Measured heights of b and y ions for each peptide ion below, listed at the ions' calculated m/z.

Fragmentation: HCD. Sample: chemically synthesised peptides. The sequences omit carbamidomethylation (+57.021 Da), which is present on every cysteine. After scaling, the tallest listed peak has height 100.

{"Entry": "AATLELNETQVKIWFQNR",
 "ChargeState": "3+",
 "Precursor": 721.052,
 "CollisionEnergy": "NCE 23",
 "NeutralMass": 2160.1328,
 "data": [
  {"mz": 143.081, "height": 13, "annotation": "b2"},
  {"mz": 175.119, "height": 2, "annotation": "y1"},
  {"mz": 244.129, "height": 28, "annotation": "b3"},
  {"mz": 357.213, "height": 10, "annotation": "b4"},
  {"mz": 486.256, "height": 12, "annotation": "b5"},
  {"mz": 496.277, "height": 14, "annotation": "y7++"},
  {"mz": 545.811, "height": 4, "annotation": "y8++"},
  {"mz": 564.289, "height": 5, "annotation": "y4"},
  {"mz": 599.340, "height": 15, "annotation": "b6"},
  {"mz": 609.841, "height": 3, "annotation": "y9++"},
  {"mz": 660.365, "height": 15, "annotation": "y10++"},
  {"mz": 713.383, "height": 6, "annotation": "b7"},
  {"mz": 724.886, "height": 14, "annotation": "y11++"},
  {"mz": 750.368, "height": 12, "annotation": "y5"},
  {"mz": 781.907, "height": 50, "annotation": "y12++"},
  {"mz": 838.449, "height": 61, "annotation": "y13++"},
  {"mz": 863.452, "height": 6, "annotation": "y6"},
  {"mz": 902.971, "height": 100, "annotation": "y14++"},
  {"mz": 959.513, "height": 27, "annotation": "y15++"},
  {"mz": 991.547, "height": 9, "annotation": "y7"},
  {"mz": 1010.037, "height": 22, "annotation": "y16++"}
]}

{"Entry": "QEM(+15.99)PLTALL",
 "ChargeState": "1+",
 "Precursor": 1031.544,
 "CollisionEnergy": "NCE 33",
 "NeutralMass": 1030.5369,
 "data": [
  {"mz": 245.186, "height": 26, "annotation": "y2"},
  {"mz": 258.108, "height": 68, "annotation": "b2"},
  {"mz": 405.144, "height": 100, "annotation": "b3"},
  {"mz": 627.408, "height": 58, "annotation": "y6"},
  {"mz": 787.365, "height": 27, "annotation": "b7"}
]}

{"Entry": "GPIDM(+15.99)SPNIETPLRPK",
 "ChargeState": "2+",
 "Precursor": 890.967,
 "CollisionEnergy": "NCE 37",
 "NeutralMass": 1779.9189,
 "data": [
  {"mz": 147.113, "height": 2, "annotation": "y1"},
  {"mz": 155.081, "height": 53, "annotation": "b2"},
  {"mz": 244.166, "height": 7, "annotation": "y2"},
  {"mz": 268.166, "height": 10, "annotation": "b3"},
  {"mz": 383.193, "height": 16, "annotation": "b4"},
  {"mz": 400.267, "height": 7, "annotation": "y3"},
  {"mz": 513.351, "height": 2, "annotation": "y4"},
  {"mz": 530.228, "height": 3, "annotation": "b5"},
  {"mz": 582.840, "height": 6, "annotation": "y10++"},
  {"mz": 610.404, "height": 42, "annotation": "y5"},
  {"mz": 617.260, "height": 2, "annotation": "b6"},
  {"mz": 626.356, "height": 1, "annotation": "y11++"},
  {"mz": 711.451, "height": 37, "annotation": "y6"},
  {"mz": 840.494, "height": 32, "annotation": "y7"},
  {"mz": 953.578, "height": 12, "annotation": "y8"},
  {"mz": 1067.621, "height": 11, "annotation": "y9"},
  {"mz": 1164.674, "height": 100, "annotation": "y10"},
  {"mz": 1251.706, "height": 38, "annotation": "y11"},
  {"mz": 1398.741, "height": 3, "annotation": "y12"},
  {"mz": 1513.768, "height": 4, "annotation": "y13"},
  {"mz": 1626.852, "height": 2, "annotation": "y14"}
]}

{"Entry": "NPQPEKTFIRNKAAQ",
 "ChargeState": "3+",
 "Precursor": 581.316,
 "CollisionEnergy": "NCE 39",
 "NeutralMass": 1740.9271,
 "data": [
  {"mz": 147.076, "height": 100, "annotation": "y1"},
  {"mz": 212.103, "height": 16, "annotation": "b2"},
  {"mz": 218.114, "height": 36, "annotation": "y2"},
  {"mz": 289.151, "height": 4, "annotation": "y3"},
  {"mz": 340.162, "height": 30, "annotation": "b3"},
  {"mz": 400.741, "height": 1, "annotation": "y7++"},
  {"mz": 417.246, "height": 6, "annotation": "y4"},
  {"mz": 474.275, "height": 3, "annotation": "y8++"},
  {"mz": 524.799, "height": 10, "annotation": "y9++"},
  {"mz": 531.289, "height": 6, "annotation": "y5"},
  {"mz": 588.846, "height": 22, "annotation": "y10++"},
  {"mz": 653.367, "height": 13, "annotation": "y11++"},
  {"mz": 663.352, "height": 2, "annotation": "b11++"},
  {"mz": 687.390, "height": 15, "annotation": "y6"},
  {"mz": 701.894, "height": 50, "annotation": "y12++"},
  {"mz": 727.399, "height": 1, "annotation": "b12++"},
  {"mz": 800.474, "height": 14, "annotation": "y7"},
  {"mz": 814.449, "height": 2, "annotation": "y14++"},
  {"mz": 947.542, "height": 22, "annotation": "y8"},
  {"mz": 1048.590, "height": 34, "annotation": "y9"},
  {"mz": 1176.685, "height": 17, "annotation": "y10"},
  {"mz": 1211.653, "height": 1, "annotation": "b10"},
  {"mz": 1305.727, "height": 9, "annotation": "y11"},
  {"mz": 1402.780, "height": 3, "annotation": "y12"}
]}

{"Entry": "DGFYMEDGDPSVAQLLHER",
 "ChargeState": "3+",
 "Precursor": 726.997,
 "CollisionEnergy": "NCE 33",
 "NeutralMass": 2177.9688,
 "data": [
  {"mz": 173.056, "height": 9, "annotation": "b2"},
  {"mz": 175.119, "height": 18, "annotation": "y1"},
  {"mz": 304.162, "height": 16, "annotation": "y2"},
  {"mz": 320.124, "height": 71, "annotation": "b3"},
  {"mz": 433.746, "height": 3, "annotation": "y7++"},
  {"mz": 441.220, "height": 34, "annotation": "y3"},
  {"mz": 483.187, "height": 9, "annotation": "b4"},
  {"mz": 526.796, "height": 4, "annotation": "y9++"},
  {"mz": 554.305, "height": 28, "annotation": "y4"},
  {"mz": 575.322, "height": 100, "annotation": "y10++"},
  {"mz": 632.836, "height": 5, "annotation": "y11++"},
  {"mz": 661.347, "height": 12, "annotation": "y12++"},
  {"mz": 667.389, "height": 22, "annotation": "y5"},
  {"mz": 718.860, "height": 16, "annotation": "y13++"},
  {"mz": 783.381, "height": 16, "annotation": "y14++"},
  {"mz": 795.447, "height": 29, "annotation": "y6"},
  {"mz": 848.902, "height": 20, "annotation": "y15++"},
  {"mz": 866.484, "height": 65, "annotation": "y7"},
  {"mz": 930.433, "height": 8, "annotation": "y16++"},
  {"mz": 965.553, "height": 18, "annotation": "y8"},
  {"mz": 1052.585, "height": 18, "annotation": "y9"},
  {"mz": 1149.637, "height": 78, "annotation": "y10"},
  {"mz": 1264.664, "height": 3, "annotation": "y11"},
  {"mz": 1321.686, "height": 5, "annotation": "y12"},
  {"mz": 1436.713, "height": 6, "annotation": "y13"},
  {"mz": 1565.755, "height": 1, "annotation": "y14"}
]}

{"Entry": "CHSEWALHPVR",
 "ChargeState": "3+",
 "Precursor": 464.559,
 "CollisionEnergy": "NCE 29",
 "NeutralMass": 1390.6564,
 "data": [
  {"mz": 175.119, "height": 25, "annotation": "y1"},
  {"mz": 186.124, "height": 7, "annotation": "y3++"},
  {"mz": 254.653, "height": 19, "annotation": "y4++"},
  {"mz": 274.187, "height": 2, "annotation": "y2"},
  {"mz": 298.097, "height": 22, "annotation": "b2"},
  {"mz": 346.714, "height": 2, "annotation": "y6++"},
  {"mz": 371.240, "height": 100, "annotation": "y3"},
  {"mz": 439.753, "height": 6, "annotation": "y7++"},
  {"mz": 504.275, "height": 2, "annotation": "y8++"},
  {"mz": 508.299, "height": 35, "annotation": "y4"},
  {"mz": 511.219, "height": 1, "annotation": "b8++"},
  {"mz": 514.171, "height": 7, "annotation": "b4"},
  {"mz": 547.791, "height": 9, "annotation": "y9++"},
  {"mz": 616.320, "height": 3, "annotation": "y10++"},
  {"mz": 621.383, "height": 14, "annotation": "y5"},
  {"mz": 692.420, "height": 8, "annotation": "y6"},
  {"mz": 700.251, "height": 5, "annotation": "b5"},
  {"mz": 771.288, "height": 18, "annotation": "b6"},
  {"mz": 878.500, "height": 2, "annotation": "y7"},
  {"mz": 884.372, "height": 9, "annotation": "b7"}
]}

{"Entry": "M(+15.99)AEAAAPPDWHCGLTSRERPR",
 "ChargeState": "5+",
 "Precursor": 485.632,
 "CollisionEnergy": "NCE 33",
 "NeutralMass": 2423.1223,
 "data": [
  {"mz": 175.119, "height": 5, "annotation": "y1"},
  {"mz": 219.080, "height": 17, "annotation": "b2"},
  {"mz": 272.172, "height": 6, "annotation": "y2"},
  {"mz": 348.122, "height": 14, "annotation": "b3"},
  {"mz": 411.216, "height": 5, "annotation": "y10+++"},
  {"mz": 419.159, "height": 18, "annotation": "b4"},
  {"mz": 428.273, "height": 2, "annotation": "y3"},
  {"mz": 456.902, "height": 15, "annotation": "y11+++"},
  {"mz": 490.197, "height": 26, "annotation": "b5"},
  {"mz": 507.794, "height": 2, "annotation": "y8++"},
  {"mz": 518.928, "height": 25, "annotation": "y12+++"},
  {"mz": 536.305, "height": 13, "annotation": "y9++"},
  {"mz": 557.271, "height": 16, "annotation": "y13+++"},
  {"mz": 561.234, "height": 12, "annotation": "b6"},
  {"mz": 589.622, "height": 100, "annotation": "y14+++"},
  {"mz": 616.320, "height": 37, "annotation": "y10++"},
  {"mz": 621.973, "height": 56, "annotation": "y15+++"},
  {"mz": 684.849, "height": 21, "annotation": "y11++"},
  {"mz": 777.889, "height": 13, "annotation": "y12++"},
  {"mz": 835.402, "height": 11, "annotation": "y13++"},
  {"mz": 883.929, "height": 9, "annotation": "y14++"}
]}

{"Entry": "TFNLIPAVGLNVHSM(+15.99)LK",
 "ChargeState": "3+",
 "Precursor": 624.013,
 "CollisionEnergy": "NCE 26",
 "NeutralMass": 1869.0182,
 "data": [
  {"mz": 147.113, "height": 1, "annotation": "y1"},
  {"mz": 249.123, "height": 12, "annotation": "b2"},
  {"mz": 260.197, "height": 1, "annotation": "y2"},
  {"mz": 363.166, "height": 13, "annotation": "b3"},
  {"mz": 407.232, "height": 1, "annotation": "y3"},
  {"mz": 476.250, "height": 16, "annotation": "b4"},
  {"mz": 494.264, "height": 3, "annotation": "y4"},
  {"mz": 507.774, "height": 2, "annotation": "y9++"},
  {"mz": 557.308, "height": 5, "annotation": "y10++"},
  {"mz": 589.334, "height": 5, "annotation": "b5"},
  {"mz": 592.826, "height": 2, "annotation": "y11++"},
  {"mz": 631.323, "height": 3, "annotation": "y5"},
  {"mz": 641.353, "height": 100, "annotation": "y12++"},
  {"mz": 688.888, "height": 1, "annotation": "b13++"},
  {"mz": 697.895, "height": 21, "annotation": "y13++"},
  {"mz": 730.392, "height": 1, "annotation": "y6"},
  {"mz": 754.437, "height": 3, "annotation": "y14++"},
  {"mz": 805.922, "height": 1, "annotation": "b15++"},
  {"mz": 811.458, "height": 8, "annotation": "y15++"},
  {"mz": 844.435, "height": 3, "annotation": "y7"},
  {"mz": 957.519, "height": 1, "annotation": "y8"},
  {"mz": 1014.540, "height": 6, "annotation": "y9"},
  {"mz": 1113.609, "height": 2, "annotation": "y10"},
  {"mz": 1184.646, "height": 1, "annotation": "y11"},
  {"mz": 1281.698, "height": 10, "annotation": "y12"}
]}

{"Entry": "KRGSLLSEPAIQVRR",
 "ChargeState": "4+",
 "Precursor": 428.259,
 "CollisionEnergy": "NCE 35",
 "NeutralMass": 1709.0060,
 "data": [
  {"mz": 175.119, "height": 13, "annotation": "y1"},
  {"mz": 215.132, "height": 1, "annotation": "b4++"},
  {"mz": 271.674, "height": 3, "annotation": "b5++"},
  {"mz": 279.677, "height": 1, "annotation": "y4++"},
  {"mz": 280.512, "height": 10, "annotation": "y7+++"},
  {"mz": 285.203, "height": 1, "annotation": "b2"},
  {"mz": 328.216, "height": 2, "annotation": "b6++"},
  {"mz": 331.220, "height": 1, "annotation": "y2"},
  {"mz": 336.219, "height": 5, "annotation": "y5++"},
  {"mz": 371.732, "height": 14, "annotation": "b7++"},
  {"mz": 371.738, "height": 14, "annotation": "y6++"},
  {"mz": 420.264, "height": 100, "annotation": "y7++"},
  {"mz": 429.257, "height": 3, "annotation": "b4"},
  {"mz": 430.288, "height": 1, "annotation": "y3"},
  {"mz": 436.253, "height": 1, "annotation": "b8++"},
  {"mz": 484.780, "height": 9, "annotation": "b9++"},
  {"mz": 484.785, "height": 9, "annotation": "y8++"},
  {"mz": 520.298, "height": 1, "annotation": "b10++"},
  {"mz": 528.301, "height": 55, "annotation": "y9++"},
  {"mz": 542.341, "height": 18, "annotation": "b5"},
  {"mz": 558.347, "height": 3, "annotation": "y4"},
  {"mz": 584.844, "height": 7, "annotation": "y10++"},
  {"mz": 655.425, "height": 5, "annotation": "b6"},
  {"mz": 671.431, "height": 2, "annotation": "y5"},
  {"mz": 742.457, "height": 4, "annotation": "b7"},
  {"mz": 742.468, "height": 4, "annotation": "y6"},
  {"mz": 839.521, "height": 2, "annotation": "y7"},
  {"mz": 871.500, "height": 1, "annotation": "b8"}
]}

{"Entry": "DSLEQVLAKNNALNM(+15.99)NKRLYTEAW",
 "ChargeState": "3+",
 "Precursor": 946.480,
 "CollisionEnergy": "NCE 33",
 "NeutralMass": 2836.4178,
 "data": [
  {"mz": 203.066, "height": 63, "annotation": "b2"},
  {"mz": 205.097, "height": 100, "annotation": "y1"},
  {"mz": 276.134, "height": 63, "annotation": "y2"},
  {"mz": 316.150, "height": 58, "annotation": "b3"},
  {"mz": 405.177, "height": 4, "annotation": "y3"},
  {"mz": 445.193, "height": 92, "annotation": "b4"},
  {"mz": 506.225, "height": 3, "annotation": "y4"},
  {"mz": 533.788, "height": 1, "annotation": "y8++"},
  {"mz": 549.793, "height": 2, "annotation": "b10++"},
  {"mz": 573.251, "height": 46, "annotation": "b5"},
  {"mz": 606.815, "height": 8, "annotation": "b11++"},
  {"mz": 642.333, "height": 10, "annotation": "b12++"},
  {"mz": 669.288, "height": 2, "annotation": "y5"},
  {"mz": 672.320, "height": 41, "annotation": "b6"},
  {"mz": 721.348, "height": 4, "annotation": "y11++"},
  {"mz": 777.890, "height": 3, "annotation": "y12++"},
  {"mz": 782.372, "height": 2, "annotation": "y6"},
  {"mz": 785.404, "height": 12, "annotation": "b7"},
  {"mz": 813.409, "height": 4, "annotation": "y13++"},
  {"mz": 856.441, "height": 8, "annotation": "b8"},
  {"mz": 870.430, "height": 3, "annotation": "y14++"},
  {"mz": 927.452, "height": 10, "annotation": "y15++"},
  {"mz": 938.473, "height": 15, "annotation": "y7"},
  {"mz": 984.536, "height": 3, "annotation": "b9"},
  {"mz": 991.499, "height": 18, "annotation": "y16++"},
  {"mz": 1027.018, "height": 25, "annotation": "y17++"},
  {"mz": 1028.534, "height": 5, "annotation": "b18++"},
  {"mz": 1066.568, "height": 8, "annotation": "y8"},
  {"mz": 1083.560, "height": 35, "annotation": "y18++"},
  {"mz": 1085.076, "height": 6, "annotation": "b19++"},
  {"mz": 1098.579, "height": 3, "annotation": "b10"},
  {"mz": 1133.094, "height": 18, "annotation": "y19++"},
  {"mz": 1166.608, "height": 4, "annotation": "b20++"},
  {"mz": 1180.611, "height": 11, "annotation": "y9"},
  {"mz": 1197.123, "height": 9, "annotation": "y20++"},
  {"mz": 1212.622, "height": 4, "annotation": "b11"},
  {"mz": 1261.645, "height": 6, "annotation": "y21++"},
  {"mz": 1317.171, "height": 3, "annotation": "b23++"},
  {"mz": 1318.187, "height": 4, "annotation": "y22++"}
]}

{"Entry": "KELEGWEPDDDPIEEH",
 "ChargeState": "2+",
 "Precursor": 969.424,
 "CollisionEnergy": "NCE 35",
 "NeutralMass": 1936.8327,
 "data": [
  {"mz": 156.077, "height": 100, "annotation": "y1"},
  {"mz": 258.145, "height": 13, "annotation": "b2"},
  {"mz": 285.119, "height": 32, "annotation": "y2"},
  {"mz": 371.229, "height": 14, "annotation": "b3"},
  {"mz": 414.162, "height": 36, "annotation": "y3"},
  {"mz": 500.271, "height": 13, "annotation": "b4"},
  {"mz": 527.246, "height": 5, "annotation": "y4"},
  {"mz": 533.720, "height": 2, "annotation": "y9++"},
  {"mz": 557.293, "height": 6, "annotation": "b5"},
  {"mz": 624.299, "height": 87, "annotation": "y5"},
  {"mz": 657.778, "height": 2, "annotation": "b11++"},
  {"mz": 706.304, "height": 3, "annotation": "b12++"},
  {"mz": 739.326, "height": 12, "annotation": "y6"},
  {"mz": 743.372, "height": 17, "annotation": "b6"},
  {"mz": 872.415, "height": 30, "annotation": "b7"},
  {"mz": 969.380, "height": 8, "annotation": "y8"},
  {"mz": 1066.432, "height": 33, "annotation": "y9"},
  {"mz": 1084.495, "height": 2, "annotation": "b9"},
  {"mz": 1195.475, "height": 4, "annotation": "y10"},
  {"mz": 1199.521, "height": 3, "annotation": "b10"},
  {"mz": 1314.548, "height": 12, "annotation": "b11"},
  {"mz": 1381.554, "height": 1, "annotation": "y11"},
  {"mz": 1438.576, "height": 1, "annotation": "y12"}
]}

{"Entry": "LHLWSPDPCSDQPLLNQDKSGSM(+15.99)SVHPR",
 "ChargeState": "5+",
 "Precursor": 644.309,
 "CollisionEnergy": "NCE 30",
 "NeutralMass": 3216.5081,
 "data": [
  {"mz": 175.119, "height": 14, "annotation": "y1"},
  {"mz": 205.119, "height": 3, "annotation": "y3++"},
  {"mz": 251.150, "height": 70, "annotation": "b2"},
  {"mz": 272.172, "height": 52, "annotation": "y2"},
  {"mz": 364.234, "height": 87, "annotation": "b3"},
  {"mz": 409.231, "height": 31, "annotation": "y3"},
  {"mz": 425.216, "height": 4, "annotation": "b7++"},
  {"mz": 473.743, "height": 12, "annotation": "b8++"},
  {"mz": 486.897, "height": 5, "annotation": "y13+++"},
  {"mz": 487.230, "height": 20, "annotation": "y9++"},
  {"mz": 508.299, "height": 11, "annotation": "y4"},
  {"mz": 550.314, "height": 23, "annotation": "b4"},
  {"mz": 594.637, "height": 100, "annotation": "y16+++"},
  {"mz": 608.791, "height": 18, "annotation": "y11++"},
  {"mz": 637.346, "height": 78, "annotation": "b5"},
  {"mz": 672.820, "height": 16, "annotation": "y12++"},
  {"mz": 729.841, "height": 89, "annotation": "y13++"},
  {"mz": 742.366, "height": 11, "annotation": "y6"},
  {"mz": 758.020, "height": 4, "annotation": "y20+++"},
  {"mz": 786.383, "height": 88, "annotation": "y14++"},
  {"mz": 790.371, "height": 31, "annotation": "y21+++"},
  {"mz": 842.925, "height": 17, "annotation": "y15++"},
  {"mz": 849.425, "height": 89, "annotation": "b7"},
  {"mz": 886.420, "height": 5, "annotation": "y8"},
  {"mz": 891.452, "height": 90, "annotation": "y16++"},
  {"mz": 946.478, "height": 6, "annotation": "b8"},
  {"mz": 973.452, "height": 25, "annotation": "y9"},
  {"mz": 1106.509, "height": 4, "annotation": "b9"},
  {"mz": 1216.574, "height": 4, "annotation": "y11"}
]}

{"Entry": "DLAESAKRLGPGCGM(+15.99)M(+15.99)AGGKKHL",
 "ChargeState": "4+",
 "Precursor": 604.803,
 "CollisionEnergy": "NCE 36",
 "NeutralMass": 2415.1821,
 "data": [
  {"mz": 132.102, "height": 35, "annotation": "y1"},
  {"mz": 229.118, "height": 100, "annotation": "b2"},
  {"mz": 269.161, "height": 75, "annotation": "y2"},
  {"mz": 291.690, "height": 2, "annotation": "y5++"},
  {"mz": 300.155, "height": 31, "annotation": "b3"},
  {"mz": 320.200, "height": 5, "annotation": "y6++"},
  {"mz": 355.719, "height": 4, "annotation": "y7++"},
  {"mz": 397.256, "height": 11, "annotation": "y3"},
  {"mz": 429.198, "height": 3, "annotation": "b4"},
  {"mz": 429.237, "height": 6, "annotation": "y8++"},
  {"mz": 436.235, "height": 2, "annotation": "b8++"},
  {"mz": 471.570, "height": 1, "annotation": "b14+++"},
  {"mz": 502.754, "height": 2, "annotation": "y9++"},
  {"mz": 520.582, "height": 3, "annotation": "b15+++"},
  {"mz": 569.814, "height": 2, "annotation": "b11++"},
  {"mz": 582.372, "height": 3, "annotation": "y5"},
  {"mz": 598.325, "height": 4, "annotation": "b12++"},
  {"mz": 634.327, "height": 11, "annotation": "y18+++"},
  {"mz": 639.394, "height": 22, "annotation": "y6"},
  {"mz": 639.791, "height": 2, "annotation": "y12++"},
  {"mz": 663.338, "height": 15, "annotation": "y19+++"},
  {"mz": 678.340, "height": 3, "annotation": "b13++"},
  {"mz": 706.352, "height": 8, "annotation": "y20+++"},
  {"mz": 706.851, "height": 17, "annotation": "b14++"},
  {"mz": 710.431, "height": 12, "annotation": "y7"},
  {"mz": 730.031, "height": 13, "annotation": "y21+++"},
  {"mz": 780.369, "height": 8, "annotation": "b15++"},
  {"mz": 857.466, "height": 4, "annotation": "y8"}
]}

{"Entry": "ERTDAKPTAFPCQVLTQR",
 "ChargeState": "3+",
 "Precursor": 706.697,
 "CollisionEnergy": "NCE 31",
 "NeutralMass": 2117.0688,
 "data": [
  {"mz": 175.119, "height": 10, "annotation": "y1"},
  {"mz": 286.151, "height": 5, "annotation": "b2"},
  {"mz": 404.225, "height": 8, "annotation": "y3"},
  {"mz": 450.233, "height": 6, "annotation": "b8++"},
  {"mz": 485.751, "height": 13, "annotation": "b9++"},
  {"mz": 501.263, "height": 52, "annotation": "y8++"},
  {"mz": 502.226, "height": 12, "annotation": "b4"},
  {"mz": 517.309, "height": 11, "annotation": "y4"},
  {"mz": 559.285, "height": 26, "annotation": "b10++"},
  {"mz": 573.263, "height": 9, "annotation": "b5"},
  {"mz": 574.798, "height": 12, "annotation": "y9++"},
  {"mz": 616.378, "height": 9, "annotation": "y5"},
  {"mz": 701.358, "height": 36, "annotation": "b6"},
  {"mz": 709.366, "height": 6, "annotation": "y12++"},
  {"mz": 744.436, "height": 13, "annotation": "y6"},
  {"mz": 801.391, "height": 5, "annotation": "b14++"},
  {"mz": 904.467, "height": 16, "annotation": "y7"},
  {"mz": 970.495, "height": 8, "annotation": "b9"},
  {"mz": 1001.520, "height": 100, "annotation": "y8"},
  {"mz": 1117.564, "height": 19, "annotation": "b10"},
  {"mz": 1148.588, "height": 11, "annotation": "y9"},
  {"mz": 1219.625, "height": 5, "annotation": "y10"}
]}